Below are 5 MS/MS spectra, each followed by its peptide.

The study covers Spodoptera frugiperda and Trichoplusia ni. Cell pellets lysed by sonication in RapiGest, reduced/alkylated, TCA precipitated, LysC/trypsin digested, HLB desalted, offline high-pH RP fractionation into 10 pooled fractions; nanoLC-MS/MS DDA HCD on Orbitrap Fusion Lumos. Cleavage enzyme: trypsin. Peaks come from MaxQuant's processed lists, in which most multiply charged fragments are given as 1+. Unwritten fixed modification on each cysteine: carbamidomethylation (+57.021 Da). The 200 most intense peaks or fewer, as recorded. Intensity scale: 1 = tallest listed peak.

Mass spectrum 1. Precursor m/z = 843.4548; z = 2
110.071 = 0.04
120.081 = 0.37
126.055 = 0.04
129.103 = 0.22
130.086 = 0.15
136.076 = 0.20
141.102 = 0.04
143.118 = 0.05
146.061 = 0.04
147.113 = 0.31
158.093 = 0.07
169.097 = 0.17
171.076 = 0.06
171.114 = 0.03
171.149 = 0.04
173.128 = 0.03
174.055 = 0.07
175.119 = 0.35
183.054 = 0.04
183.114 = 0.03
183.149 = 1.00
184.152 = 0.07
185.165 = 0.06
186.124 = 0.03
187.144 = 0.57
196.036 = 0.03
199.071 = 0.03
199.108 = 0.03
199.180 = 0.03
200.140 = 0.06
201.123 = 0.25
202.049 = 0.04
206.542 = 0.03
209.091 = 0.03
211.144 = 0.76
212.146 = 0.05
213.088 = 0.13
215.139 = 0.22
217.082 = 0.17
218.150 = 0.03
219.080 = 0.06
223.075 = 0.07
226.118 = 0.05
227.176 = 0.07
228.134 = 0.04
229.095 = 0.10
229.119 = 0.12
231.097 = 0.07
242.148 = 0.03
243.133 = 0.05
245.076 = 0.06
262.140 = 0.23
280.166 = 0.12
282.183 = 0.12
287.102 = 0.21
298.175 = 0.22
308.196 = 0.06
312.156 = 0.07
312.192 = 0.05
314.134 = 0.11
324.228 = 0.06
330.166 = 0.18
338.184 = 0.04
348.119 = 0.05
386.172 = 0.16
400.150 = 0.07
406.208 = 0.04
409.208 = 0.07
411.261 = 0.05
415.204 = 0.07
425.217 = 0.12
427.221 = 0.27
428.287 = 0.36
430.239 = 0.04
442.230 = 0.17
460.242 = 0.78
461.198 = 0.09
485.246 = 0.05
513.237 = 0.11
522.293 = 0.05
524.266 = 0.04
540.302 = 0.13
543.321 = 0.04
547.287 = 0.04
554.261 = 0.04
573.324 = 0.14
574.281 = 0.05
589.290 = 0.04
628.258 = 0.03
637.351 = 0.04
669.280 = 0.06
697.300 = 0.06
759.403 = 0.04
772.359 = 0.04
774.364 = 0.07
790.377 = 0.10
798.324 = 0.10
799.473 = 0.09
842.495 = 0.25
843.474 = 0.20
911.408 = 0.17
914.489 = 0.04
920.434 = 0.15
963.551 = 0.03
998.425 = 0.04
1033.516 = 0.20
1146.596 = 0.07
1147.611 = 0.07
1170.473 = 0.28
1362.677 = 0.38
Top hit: LPISELLEW(+31.99)LPTDK
Certainty: probable, 85%
Alternatives: none
Explained intensity: 44% | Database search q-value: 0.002
Assignments: 129.103 = y1-H2O, 130.086 = y1-NH3, 147.113 = y1, 183.149 = a2, 184.152 = a2 iso1, 211.144 = b2, 212.146 = b2 iso1, 262.140 = y2, 280.166 = PIS-H2O internal, 298.175 = PIS internal, 312.156 = ISE-H2O internal, 312.192 = LPT internal, 314.134 = PTD internal, 324.228 = b3, 330.166 = ISE internal, 411.261 = b4, 427.221 = PISE internal, 442.230 = y4-H2O, 460.242 = y4, 522.293 = b5-H2O, 540.302 = b5, 573.324 = y5, 774.364 = y6-NH3, 920.434 = y7, 1033.516 = y8, 1146.596 = y9, 1362.677 = y11

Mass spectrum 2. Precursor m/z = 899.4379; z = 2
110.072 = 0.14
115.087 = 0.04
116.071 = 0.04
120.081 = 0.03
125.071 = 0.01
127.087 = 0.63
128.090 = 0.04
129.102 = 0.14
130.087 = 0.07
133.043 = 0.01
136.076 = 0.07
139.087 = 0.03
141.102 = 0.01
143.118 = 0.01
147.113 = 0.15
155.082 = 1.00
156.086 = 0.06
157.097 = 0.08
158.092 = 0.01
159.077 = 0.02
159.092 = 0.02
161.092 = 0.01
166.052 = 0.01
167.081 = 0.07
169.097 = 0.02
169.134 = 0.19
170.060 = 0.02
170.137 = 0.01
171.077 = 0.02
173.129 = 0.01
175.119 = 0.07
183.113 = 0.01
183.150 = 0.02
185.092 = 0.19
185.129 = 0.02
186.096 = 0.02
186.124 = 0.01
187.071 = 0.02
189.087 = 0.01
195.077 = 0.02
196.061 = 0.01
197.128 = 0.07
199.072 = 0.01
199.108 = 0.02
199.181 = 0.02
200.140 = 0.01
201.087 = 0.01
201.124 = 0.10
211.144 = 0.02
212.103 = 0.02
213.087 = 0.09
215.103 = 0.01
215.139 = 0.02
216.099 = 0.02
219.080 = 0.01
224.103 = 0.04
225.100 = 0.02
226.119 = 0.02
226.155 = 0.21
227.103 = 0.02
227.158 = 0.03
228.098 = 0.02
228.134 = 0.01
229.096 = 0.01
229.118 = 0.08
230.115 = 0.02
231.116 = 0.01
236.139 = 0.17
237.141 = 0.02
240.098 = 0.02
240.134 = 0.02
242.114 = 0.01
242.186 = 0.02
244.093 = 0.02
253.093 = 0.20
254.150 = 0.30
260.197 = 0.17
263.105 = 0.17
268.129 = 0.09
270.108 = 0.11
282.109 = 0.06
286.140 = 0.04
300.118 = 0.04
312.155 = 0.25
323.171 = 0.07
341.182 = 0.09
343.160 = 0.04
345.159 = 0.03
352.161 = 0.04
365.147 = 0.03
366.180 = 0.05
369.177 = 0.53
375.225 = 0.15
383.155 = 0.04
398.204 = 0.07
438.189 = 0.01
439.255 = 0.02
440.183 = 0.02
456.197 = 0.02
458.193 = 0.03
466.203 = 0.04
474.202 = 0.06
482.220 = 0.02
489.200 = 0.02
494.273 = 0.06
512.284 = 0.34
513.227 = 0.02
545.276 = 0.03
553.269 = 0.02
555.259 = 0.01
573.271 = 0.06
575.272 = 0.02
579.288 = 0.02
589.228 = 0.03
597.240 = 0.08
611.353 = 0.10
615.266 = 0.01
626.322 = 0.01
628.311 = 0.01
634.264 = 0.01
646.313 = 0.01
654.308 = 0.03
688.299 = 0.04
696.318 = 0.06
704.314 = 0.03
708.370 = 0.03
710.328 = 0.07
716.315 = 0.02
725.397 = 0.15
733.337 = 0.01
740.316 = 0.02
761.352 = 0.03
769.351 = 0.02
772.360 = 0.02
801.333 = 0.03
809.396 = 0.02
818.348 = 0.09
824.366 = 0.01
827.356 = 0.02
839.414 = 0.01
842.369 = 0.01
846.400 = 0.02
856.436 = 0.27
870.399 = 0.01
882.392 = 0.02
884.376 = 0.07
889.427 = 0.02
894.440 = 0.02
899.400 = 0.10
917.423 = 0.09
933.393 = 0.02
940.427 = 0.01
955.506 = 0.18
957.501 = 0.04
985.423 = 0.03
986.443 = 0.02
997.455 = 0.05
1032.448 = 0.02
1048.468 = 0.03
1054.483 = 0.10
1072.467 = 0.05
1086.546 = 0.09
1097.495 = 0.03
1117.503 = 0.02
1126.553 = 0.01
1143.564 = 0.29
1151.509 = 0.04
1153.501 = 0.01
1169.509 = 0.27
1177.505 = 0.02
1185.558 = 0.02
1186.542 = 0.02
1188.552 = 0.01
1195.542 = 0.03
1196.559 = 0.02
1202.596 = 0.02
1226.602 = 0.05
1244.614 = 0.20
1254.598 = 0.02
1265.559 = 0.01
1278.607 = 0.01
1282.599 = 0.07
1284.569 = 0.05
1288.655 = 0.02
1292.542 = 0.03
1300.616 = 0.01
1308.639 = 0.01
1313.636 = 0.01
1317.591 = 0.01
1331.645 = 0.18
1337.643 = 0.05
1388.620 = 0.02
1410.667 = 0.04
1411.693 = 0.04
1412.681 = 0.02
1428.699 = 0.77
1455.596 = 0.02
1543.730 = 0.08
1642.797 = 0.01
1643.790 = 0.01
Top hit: GPVDPSTGMVMNVHDLK at M+1
Certainty: confident, 99%
Alternatives: none
Explained intensity: 72% | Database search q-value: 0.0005
Assignments: 110.072 = imm. H, 127.087 = a2, 128.090 = a2 iso1, 129.102 = y1-H2O, 130.087 = y1-NH3, 147.113 = y1, 155.082 = b2, 156.086 = b2 iso1, 157.097 = PS-CO internal, 159.077 = TG internal, 161.092 = ST-CO internal, 167.081 = PS-H2O internal, 169.134 = PV-CO internal, 170.137 = PV-CO internal iso1, 171.077 = ST-H2O internal, 185.092 = PS internal, 186.096 = PS internal iso1, 189.087 = ST internal, 197.128 = PV internal, 201.124 = DL-CO internal, 213.087 = DP internal, 215.103 = VD internal, 225.100 = HD-CO internal, 226.155 = a3, 227.158 = a3 iso1, 229.118 = DL internal, 231.116 = MV internal, 236.139 = b3-H2O, 237.141 = b3-H2O iso1, 242.186 = y2-H2O, 253.093 = HD internal, 254.150 = b3, 260.197 = y2, 268.129 = PST-H2O internal, 282.109 = DPS-H2O internal, 286.140 = PST internal, 300.118 = DPS internal, 312.155 = PVD internal, 341.182 = a4, 343.160 = PSTG internal, 345.159 = VMN internal, 352.161 = VHD internal, 366.180 = HDL internal, 369.177 = b4, 375.225 = y3, 466.203 = NVHD internal, 474.202 = PSTGM internal, 482.220 = MNVH internal, 494.273 = y4-H2O, 512.284 = y4, 553.269 = b6, 573.271 = PSTGMV internal, 611.353 = y5, 654.308 = b7, 708.370 = y6-NH3, 725.397 = y6, 769.351 = b15++, 772.360 = y14++, 824.366 = b9-H2O, 839.414 = y7-NH3, 842.369 = b9, 856.436 = y7, 955.506 = y8, 1086.546 = y9, 1143.564 = y10, 1169.509 = b12-NH3, 1226.602 = y11-H2O, 1244.614 = y11, 1313.636 = y12-H2O, 1331.645 = y12, 1428.699 = y13, 1543.730 = y14, 1642.797 = y15, 1643.790 = y15 iso1

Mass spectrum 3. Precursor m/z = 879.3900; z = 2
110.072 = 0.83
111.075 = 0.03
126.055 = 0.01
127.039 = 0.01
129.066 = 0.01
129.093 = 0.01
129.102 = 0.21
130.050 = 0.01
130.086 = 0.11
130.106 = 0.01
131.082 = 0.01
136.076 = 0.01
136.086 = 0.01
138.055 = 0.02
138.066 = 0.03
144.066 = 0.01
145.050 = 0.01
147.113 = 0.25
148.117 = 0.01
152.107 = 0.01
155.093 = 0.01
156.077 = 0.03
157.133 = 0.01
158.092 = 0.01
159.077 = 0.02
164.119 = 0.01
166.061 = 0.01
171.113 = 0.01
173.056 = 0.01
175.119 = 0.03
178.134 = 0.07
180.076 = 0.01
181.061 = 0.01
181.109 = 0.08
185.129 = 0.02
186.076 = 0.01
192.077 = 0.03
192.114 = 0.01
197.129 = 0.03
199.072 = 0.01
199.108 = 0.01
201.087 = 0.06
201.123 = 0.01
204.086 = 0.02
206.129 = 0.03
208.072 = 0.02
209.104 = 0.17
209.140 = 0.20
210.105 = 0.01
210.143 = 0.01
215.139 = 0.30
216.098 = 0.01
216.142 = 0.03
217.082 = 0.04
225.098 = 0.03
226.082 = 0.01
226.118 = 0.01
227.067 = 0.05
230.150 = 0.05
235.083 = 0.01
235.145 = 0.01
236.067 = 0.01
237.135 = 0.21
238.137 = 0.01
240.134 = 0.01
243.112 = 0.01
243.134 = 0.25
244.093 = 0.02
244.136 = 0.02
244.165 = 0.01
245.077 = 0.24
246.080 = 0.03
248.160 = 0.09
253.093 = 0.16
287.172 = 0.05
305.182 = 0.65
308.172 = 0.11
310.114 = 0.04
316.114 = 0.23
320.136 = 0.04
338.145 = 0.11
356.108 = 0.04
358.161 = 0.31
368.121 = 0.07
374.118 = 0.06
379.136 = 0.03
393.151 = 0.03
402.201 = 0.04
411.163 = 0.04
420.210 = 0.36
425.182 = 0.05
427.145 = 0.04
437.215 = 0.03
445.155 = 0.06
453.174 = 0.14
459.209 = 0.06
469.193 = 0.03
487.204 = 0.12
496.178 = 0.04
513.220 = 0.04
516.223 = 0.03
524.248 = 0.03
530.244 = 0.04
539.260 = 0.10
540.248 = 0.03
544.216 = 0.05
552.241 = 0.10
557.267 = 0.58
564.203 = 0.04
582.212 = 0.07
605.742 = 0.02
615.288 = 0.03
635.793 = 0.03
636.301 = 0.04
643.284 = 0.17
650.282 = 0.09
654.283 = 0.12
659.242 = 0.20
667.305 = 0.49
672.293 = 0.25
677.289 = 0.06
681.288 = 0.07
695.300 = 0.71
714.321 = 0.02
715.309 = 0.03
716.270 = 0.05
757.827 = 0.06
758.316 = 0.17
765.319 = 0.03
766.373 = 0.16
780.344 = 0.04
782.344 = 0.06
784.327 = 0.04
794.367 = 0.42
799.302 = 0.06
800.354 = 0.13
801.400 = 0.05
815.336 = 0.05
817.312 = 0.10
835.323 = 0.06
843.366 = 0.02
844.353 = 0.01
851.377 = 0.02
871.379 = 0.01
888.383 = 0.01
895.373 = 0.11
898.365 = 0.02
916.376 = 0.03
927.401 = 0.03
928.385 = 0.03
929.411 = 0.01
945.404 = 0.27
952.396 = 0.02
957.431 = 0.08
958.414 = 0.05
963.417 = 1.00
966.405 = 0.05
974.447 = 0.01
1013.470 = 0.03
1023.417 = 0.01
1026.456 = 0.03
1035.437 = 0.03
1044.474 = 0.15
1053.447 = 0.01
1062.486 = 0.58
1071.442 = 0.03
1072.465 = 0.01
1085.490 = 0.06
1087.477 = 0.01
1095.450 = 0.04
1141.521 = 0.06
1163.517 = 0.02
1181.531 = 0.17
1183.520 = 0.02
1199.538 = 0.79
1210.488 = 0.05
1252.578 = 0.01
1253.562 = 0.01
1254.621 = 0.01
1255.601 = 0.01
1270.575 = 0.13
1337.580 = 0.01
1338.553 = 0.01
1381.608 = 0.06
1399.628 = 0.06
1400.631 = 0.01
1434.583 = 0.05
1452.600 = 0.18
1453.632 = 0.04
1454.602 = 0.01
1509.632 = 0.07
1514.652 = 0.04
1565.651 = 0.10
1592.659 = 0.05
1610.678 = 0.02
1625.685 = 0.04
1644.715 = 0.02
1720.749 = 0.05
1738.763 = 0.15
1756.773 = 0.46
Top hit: LEDEAHVYQDHDGTK at M+1
Certainty: confident, 99%
Alternatives: none
Explained intensity: 79% | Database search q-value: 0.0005
Assignments: 110.072 = imm. H, 111.075 = imm. H iso1, 129.102 = y1-H2O, 130.086 = y1-NH3, 130.106 = y1-H2O iso1, 131.082 = GT-CO internal, 136.076 = imm. Y, 147.113 = y1, 148.117 = y1 iso1, 159.077 = GT internal, 173.056 = DG internal, 181.109 = AH-CO internal, 201.087 = EA internal, 209.104 = AH internal, 209.140 = HV-CO internal, 210.105 = AH internal iso1, 210.143 = HV-CO internal iso1, 215.139 = a2, 216.098 = QD-CO internal, 216.142 = a2 iso1, 217.082 = ED-CO internal, 225.098 = DH-CO internal, 227.067 = ED-H2O internal, 230.150 = y2-H2O, 237.135 = HV internal, 238.137 = HV internal iso1, 243.134 = b2, 244.093 = QD internal, 244.136 = b2 iso1, 245.077 = ED internal, 246.080 = ED internal iso1, 248.160 = y2, 253.093 = DH internal, 287.172 = y3-H2O, 305.182 = y3, 308.172 = AHV internal, 310.114 = HDG internal, 316.114 = DEA internal, 320.136 = EAH-H2O internal, 338.145 = EAH internal, 356.108 = EDE-H2O internal, 358.161 = b3, 368.121 = DHD internal, 374.118 = EDE internal, 402.201 = y4-H2O, 411.163 = HDGT internal, 420.210 = y4, 437.215 = EAHV internal, 445.155 = EDEA internal, 453.174 = DEAH internal, 459.209 = a4, 469.193 = b4-H2O, 487.204 = b4, 496.178 = QDHD internal, 539.260 = y5-H2O, 544.216 = YQDH internal, 557.267 = y5, 635.793 = y11++, 654.283 = y6-H2O, 667.305 = a6, 672.293 = y6, 677.289 = b6-H2O, 695.300 = b6, 757.827 = y13++, 766.373 = a7, 782.344 = y7-H2O, 794.367 = b7, 800.354 = y7, 945.404 = y8-H2O, 957.431 = b8, 963.417 = y8, 1044.474 = y9-H2O, 1062.486 = y9, 1085.490 = b9, 1181.531 = y10-H2O, 1199.538 = y10, 1252.578 = y11-H2O, 1253.562 = y11-NH3, 1270.575 = y11, 1337.580 = b11, 1381.608 = y12-H2O, 1399.628 = y12, 1400.631 = y12 iso1, 1434.583 = b12-H2O, 1452.600 = b12, 1509.632 = b13, 1514.652 = y13, 1592.659 = b14-H2O, 1610.678 = b14, 1625.685 = y14-H2O, 1756.773 = p

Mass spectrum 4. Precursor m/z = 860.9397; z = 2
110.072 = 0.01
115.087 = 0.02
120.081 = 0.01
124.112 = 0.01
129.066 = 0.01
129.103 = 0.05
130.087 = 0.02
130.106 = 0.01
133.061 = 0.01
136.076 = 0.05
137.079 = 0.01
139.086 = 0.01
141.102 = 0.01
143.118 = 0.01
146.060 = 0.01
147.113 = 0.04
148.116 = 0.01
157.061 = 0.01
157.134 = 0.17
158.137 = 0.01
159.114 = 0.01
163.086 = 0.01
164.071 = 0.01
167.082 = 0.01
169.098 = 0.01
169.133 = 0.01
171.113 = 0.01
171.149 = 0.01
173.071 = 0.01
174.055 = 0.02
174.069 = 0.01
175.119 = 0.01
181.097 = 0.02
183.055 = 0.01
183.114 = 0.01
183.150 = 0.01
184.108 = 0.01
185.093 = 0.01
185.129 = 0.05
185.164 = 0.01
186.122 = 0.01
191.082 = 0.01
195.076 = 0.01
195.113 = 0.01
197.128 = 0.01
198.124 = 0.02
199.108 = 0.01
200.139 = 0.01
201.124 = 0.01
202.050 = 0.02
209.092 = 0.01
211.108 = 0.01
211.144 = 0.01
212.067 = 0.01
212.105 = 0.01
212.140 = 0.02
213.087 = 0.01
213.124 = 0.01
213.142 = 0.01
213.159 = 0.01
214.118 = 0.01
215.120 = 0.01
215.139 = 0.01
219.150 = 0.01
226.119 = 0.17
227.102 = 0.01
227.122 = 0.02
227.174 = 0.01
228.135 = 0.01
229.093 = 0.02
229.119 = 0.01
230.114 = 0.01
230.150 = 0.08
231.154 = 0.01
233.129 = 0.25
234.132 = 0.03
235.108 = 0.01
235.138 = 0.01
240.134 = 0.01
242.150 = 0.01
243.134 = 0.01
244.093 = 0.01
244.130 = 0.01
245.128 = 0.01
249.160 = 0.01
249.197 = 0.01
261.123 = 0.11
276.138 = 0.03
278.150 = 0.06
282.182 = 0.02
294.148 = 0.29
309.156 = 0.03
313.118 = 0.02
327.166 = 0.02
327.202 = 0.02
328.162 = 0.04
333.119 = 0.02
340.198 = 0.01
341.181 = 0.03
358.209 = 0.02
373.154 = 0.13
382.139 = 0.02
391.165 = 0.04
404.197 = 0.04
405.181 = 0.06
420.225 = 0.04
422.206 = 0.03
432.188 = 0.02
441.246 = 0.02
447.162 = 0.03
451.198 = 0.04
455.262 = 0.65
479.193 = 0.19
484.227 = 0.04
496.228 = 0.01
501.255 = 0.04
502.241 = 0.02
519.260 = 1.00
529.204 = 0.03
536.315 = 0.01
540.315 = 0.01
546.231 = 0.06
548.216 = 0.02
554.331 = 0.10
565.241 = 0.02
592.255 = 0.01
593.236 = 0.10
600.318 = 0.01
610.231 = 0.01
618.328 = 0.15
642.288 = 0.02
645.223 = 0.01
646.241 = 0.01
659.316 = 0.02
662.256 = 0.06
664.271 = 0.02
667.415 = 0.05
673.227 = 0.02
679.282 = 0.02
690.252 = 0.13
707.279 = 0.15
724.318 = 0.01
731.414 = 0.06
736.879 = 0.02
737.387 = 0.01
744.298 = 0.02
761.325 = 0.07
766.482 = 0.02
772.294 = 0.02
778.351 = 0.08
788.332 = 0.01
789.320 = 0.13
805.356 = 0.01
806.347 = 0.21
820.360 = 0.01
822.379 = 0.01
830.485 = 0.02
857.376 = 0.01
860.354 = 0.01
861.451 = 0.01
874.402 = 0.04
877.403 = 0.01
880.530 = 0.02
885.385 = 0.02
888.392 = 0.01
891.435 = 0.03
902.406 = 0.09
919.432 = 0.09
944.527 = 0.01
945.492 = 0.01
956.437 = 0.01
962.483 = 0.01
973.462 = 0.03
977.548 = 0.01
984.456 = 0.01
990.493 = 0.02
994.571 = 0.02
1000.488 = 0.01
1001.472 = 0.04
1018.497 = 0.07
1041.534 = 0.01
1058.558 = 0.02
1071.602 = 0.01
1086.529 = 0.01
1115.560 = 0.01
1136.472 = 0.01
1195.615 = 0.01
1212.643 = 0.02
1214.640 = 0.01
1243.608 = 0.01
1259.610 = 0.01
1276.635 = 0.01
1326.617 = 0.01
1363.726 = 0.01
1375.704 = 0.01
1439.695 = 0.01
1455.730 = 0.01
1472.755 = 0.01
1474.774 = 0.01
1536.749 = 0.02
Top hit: ALPYW(+31.99)NNVIVPQM(+15.99)K
Certainty: probable, 90%
Alternatives: none
Explained intensity: 59% | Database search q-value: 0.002
Assignments: 129.103 = y1-H2O, 130.087 = y1-NH3, 130.106 = y1-H2O iso1, 136.076 = imm. Y, 137.079 = imm. Y iso1, 147.113 = y1, 148.116 = y1 iso1, 157.134 = a2, 158.137 = a2 iso1, 185.129 = b2, 230.150 = y2-CH4SO, 231.154 = y2-CH4SO iso1, 276.138 = y2-H2O, 282.182 = b3, 294.148 = y2, 327.202 = NVI internal, 328.162 = NNV internal, 358.209 = y3-CH4SO, 373.154 = PQM(+15.99) internal, 404.197 = y3-H2O, 405.181 = y3-NH3, 422.206 = y3, 441.246 = NNVI internal, 447.162 = W(+31.99)NN internal, 455.262 = y4-CH4SO, 479.193 = PYW(+31.99) internal, 519.260 = y4, 546.231 = W(+31.99)NNV internal, 554.331 = y5-CH4SO, 593.236 = PYW(+31.99)N internal, 618.328 = y5, 667.415 = y6-CH4SO, 707.279 = PYW(+31.99)NN internal, 731.414 = y6, 766.482 = y7-CH4SO, 806.347 = PYW(+31.99)NNV internal, 830.485 = y7, 880.530 = y8-CH4SO, 944.527 = y8, 994.571 = y9-CH4SO, 1041.534 = y9-NH3, 1058.558 = y9, 1086.529 = b9-NH3, 1212.643 = y10-CH4SO, 1259.610 = y10-NH3, 1276.635 = y10, 1375.704 = y11-CH4SO, 1439.695 = y11, 1472.755 = y12-CH4SO, 1536.749 = y12

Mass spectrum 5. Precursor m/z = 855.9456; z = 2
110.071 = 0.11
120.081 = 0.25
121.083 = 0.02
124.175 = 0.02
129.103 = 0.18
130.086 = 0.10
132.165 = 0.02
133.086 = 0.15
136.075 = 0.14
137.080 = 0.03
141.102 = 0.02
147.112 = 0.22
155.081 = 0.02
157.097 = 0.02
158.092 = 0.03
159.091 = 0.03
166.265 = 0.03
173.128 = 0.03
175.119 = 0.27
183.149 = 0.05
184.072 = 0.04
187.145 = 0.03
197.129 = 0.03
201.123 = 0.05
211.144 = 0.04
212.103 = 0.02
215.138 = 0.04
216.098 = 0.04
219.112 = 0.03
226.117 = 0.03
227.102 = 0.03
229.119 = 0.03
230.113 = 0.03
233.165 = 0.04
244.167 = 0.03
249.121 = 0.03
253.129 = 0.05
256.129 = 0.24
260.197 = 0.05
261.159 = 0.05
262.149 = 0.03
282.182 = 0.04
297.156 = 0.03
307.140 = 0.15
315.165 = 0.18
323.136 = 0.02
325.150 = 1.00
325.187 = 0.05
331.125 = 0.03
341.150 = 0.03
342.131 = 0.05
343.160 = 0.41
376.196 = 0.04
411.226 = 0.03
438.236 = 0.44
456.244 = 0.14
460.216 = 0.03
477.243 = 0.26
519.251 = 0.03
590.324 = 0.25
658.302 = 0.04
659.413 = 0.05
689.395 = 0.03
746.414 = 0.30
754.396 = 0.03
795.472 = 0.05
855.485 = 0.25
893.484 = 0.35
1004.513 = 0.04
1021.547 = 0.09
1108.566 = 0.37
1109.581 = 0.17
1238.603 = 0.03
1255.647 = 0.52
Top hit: (+27.99)-LNSLFSQFGVITNSR
Certainty: probable, 90%
Alternatives: none
Explained intensity: 71% | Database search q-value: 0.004
Assignments: 120.081 = imm. F, 121.083 = imm. F iso1, 129.103 = GV-CO internal, 157.097 = GV internal, 158.092 = y1-NH3, 173.128 = SL-CO internal, 175.119 = y1, 187.145 = IT-CO internal, 197.129 = IT-H2O internal, 201.123 = SL internal, 215.138 = IT internal, 216.098 = SQ internal, 233.165 = LF-CO internal, 256.129 = b2, 261.159 = LF internal, 262.149 = y2, 315.165 = a3, 325.150 = b3-H2O, 343.160 = b3, 376.196 = y3, 438.236 = b4-H2O, 456.244 = b4, 460.216 = y4-NH3, 477.243 = y4, 590.324 = y5, 689.395 = y6, 746.414 = y7, 893.484 = y8, 1004.513 = y9-NH3, 1021.547 = y9, 1108.566 = y10, 1238.603 = y11-NH3, 1255.647 = y11